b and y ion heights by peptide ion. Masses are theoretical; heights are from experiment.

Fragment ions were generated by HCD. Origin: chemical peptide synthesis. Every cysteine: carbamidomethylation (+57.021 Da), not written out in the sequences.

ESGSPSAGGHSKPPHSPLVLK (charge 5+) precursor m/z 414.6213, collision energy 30
147.113 100 = y1
217.082 67 = b2
260.197 44 = y2
285.205 18 = y5++
359.265 8 = y3
361.135 28 = b4
397.250 9 = y7++
445.777 6 = y8++
447.266 56 = y12+++
466.273 9 = y13+++
472.349 7 = y4
485.281 45 = y14+++
494.303 37 = y9++
508.960 45 = y15+++
537.970 35 = y16+++
569.402 33 = y5
601.866 7 = y11++
793.493 8 = y7
890.546 8 = y8
987.599 11 = y9

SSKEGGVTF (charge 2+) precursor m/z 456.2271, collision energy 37
166.086 100 = y1
175.071 5 = b2
267.134 39 = y2
273.630 1 = b6++
303.166 4 = b3
373.688 1 = b8++
432.209 9 = b4
489.230 3 = b5
546.252 11 = b6
609.288 4 = y6
645.320 10 = b7
737.383 2 = y7
746.368 1 = b8
824.415 1 = y8

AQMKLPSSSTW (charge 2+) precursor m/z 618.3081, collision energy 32
200.103 49 = b2
205.097 100 = y1
306.145 28 = y2
331.143 9 = b3
459.238 8 = b4
572.323 41 = b5
664.294 27 = y6
777.378 8 = y7
843.439 18 = b8
905.473 14 = y8
930.471 10 = b9
1031.519 27 = b10
1036.513 25 = y9

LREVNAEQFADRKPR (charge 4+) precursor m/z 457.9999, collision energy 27
175.119 27 = y1
186.127 2 = y4+++
272.172 5 = y2
278.688 7 = y4++
306.677 14 = b5++
339.858 4 = y8+++
342.195 5 = b6++
371.720 12 = y6++
382.872 2 = y9+++
399.235 14 = b3
406.551 6 = y10+++
406.717 4 = b7++
445.254 61 = y7++
498.303 18 = b4
509.283 100 = y8++
573.804 41 = y9++
609.323 32 = y10++
612.346 25 = b5
637.312 3 = b11++
666.344 11 = y11++
683.383 21 = b6
812.426 5 = b7

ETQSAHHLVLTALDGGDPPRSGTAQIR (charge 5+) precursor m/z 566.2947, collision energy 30
175.119 4 = y1
231.098 1 = b2
288.203 1 = y2
361.540 9 = y10+++
396.175 1 = b7++
416.262 1 = y3
444.754 1 = y8++
452.717 4 = b8++
476.239 1 = y14+++
487.299 1 = y4
493.281 10 = y9++
502.251 10 = b9++
541.807 100 = y10++
544.278 1 = b16+++
558.793 6 = b10++
599.320 3 = y11++
609.317 6 = b11++
627.831 5 = y12++
644.836 8 = b12++
656.342 16 = y13++
699.355 1 = b20+++
701.378 1 = b13++
713.855 21 = y14++
732.400 1 = y7
770.397 2 = y15++
791.343 1 = b7
873.426 1 = b17++
904.427 2 = b8
1003.496 3 = b9

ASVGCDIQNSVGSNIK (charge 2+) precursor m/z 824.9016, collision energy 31
147.113 31 = y1
159.076 17 = b2
258.145 8 = b3
260.197 16 = y2
315.166 17 = b4
374.240 13 = y3
461.272 23 = y4
518.293 100 = y5
590.224 19 = b6
617.362 31 = y6
696.333 9 = y13++
704.394 55 = y7
745.867 17 = y14++
818.437 75 = y8
946.495 83 = y9
1059.579 37 = y10
1174.606 58 = y11
1334.637 25 = y12
1391.658 53 = y13

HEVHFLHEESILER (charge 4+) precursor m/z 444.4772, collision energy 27
175.119 16 = y1
209.126 8 = y3++
252.122 10 = b4++
265.668 3 = y4++
267.109 11 = b2
300.821 4 = b7+++
304.162 33 = y2
309.184 1 = y5++
325.656 4 = b5++
343.835 11 = b8+++
366.177 8 = b3
382.198 3 = b6++
386.849 33 = b9+++
415.860 30 = b10+++
417.246 100 = y3
438.227 10 = y7++
450.727 26 = b7++
453.554 1 = b11+++
470.577 2 = y11+++
503.236 7 = b4
503.600 2 = y12+++
506.757 8 = y8++
515.249 21 = b8++
530.330 18 = y4
534.263 1 = b13+++
563.299 3 = y9++
579.770 26 = b9++
617.362 38 = y5
623.286 54 = b10++
636.833 7 = y10++
650.305 4 = b5
679.828 2 = b11++
746.404 9 = y6
763.389 14 = b6
875.447 4 = y7
900.448 2 = b7
1012.506 1 = y8